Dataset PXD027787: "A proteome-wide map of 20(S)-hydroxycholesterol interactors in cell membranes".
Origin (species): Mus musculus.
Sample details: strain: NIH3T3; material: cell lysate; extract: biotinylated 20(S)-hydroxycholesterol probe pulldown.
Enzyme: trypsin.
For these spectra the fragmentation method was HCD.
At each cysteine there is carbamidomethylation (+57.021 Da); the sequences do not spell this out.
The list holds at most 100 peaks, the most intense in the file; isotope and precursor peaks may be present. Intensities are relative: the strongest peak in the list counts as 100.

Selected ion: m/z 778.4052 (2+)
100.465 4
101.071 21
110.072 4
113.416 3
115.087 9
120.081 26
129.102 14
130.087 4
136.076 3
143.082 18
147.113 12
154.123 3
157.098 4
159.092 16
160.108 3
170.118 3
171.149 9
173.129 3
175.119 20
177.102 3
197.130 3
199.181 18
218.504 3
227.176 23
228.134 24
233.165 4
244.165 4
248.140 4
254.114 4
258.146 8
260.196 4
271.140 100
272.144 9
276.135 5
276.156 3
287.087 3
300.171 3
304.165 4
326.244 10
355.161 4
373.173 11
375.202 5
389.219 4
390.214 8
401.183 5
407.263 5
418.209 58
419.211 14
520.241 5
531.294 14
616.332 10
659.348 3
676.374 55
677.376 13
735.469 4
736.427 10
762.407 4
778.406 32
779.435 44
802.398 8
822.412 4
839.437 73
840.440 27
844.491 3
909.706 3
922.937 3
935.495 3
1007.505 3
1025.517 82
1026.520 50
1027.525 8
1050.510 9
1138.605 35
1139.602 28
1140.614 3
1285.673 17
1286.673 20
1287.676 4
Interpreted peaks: imm(Q) = 101.07 | a1 = 115.09 | imm(F) = 120.08 | imm(Y) = 136.08 | b1 = 143.08 | imm(W) = 159.09 | y1 = 175.12 | internal QF-CO = 248.14 | b2-NH3 = 254.11 | b2 = 271.14 | b2 M+1 = 272.14 | internal QF = 276.14 | internal LW = 300.17 | internal QFL = 389.22 | a3 = 390.21 | b3-NH3 = 401.18 | b3 = 418.21 | b3 M+1 = 419.21 | b4 = 531.29 | y6-NH3 = 659.35 | y6 = 676.37 | y6 M+1 = 677.38 | p++ = 778.41 | y7-NH3 = 822.41 | y7 = 839.44 | y7 M+1 = 840.44 | y8-H2O = 1007.51 | y8 = 1025.52 | y8 M+1 = 1026.52 | y8 M+2 = 1027.53 | y9 = 1138.61 | y9 M+1 = 1139.60 | y9 M+2 = 1140.61 | y10 = 1285.67 | y10 M+1 = 1286.67 | y10 M+2 = 1287.68
Proposed peptide: (carb)-VQFLWYGTTNKR
Confidence: very likely, 90%
Elemental formula: C72H106N20O19 | Monoisotopic mass: 1554.7943 Da | Cleavages seen: 7 of 11 | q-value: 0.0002 | Protein's organism: Mus musculus | Neutral mass: 1554.796 Da | Stretches of unproven order: G7-K11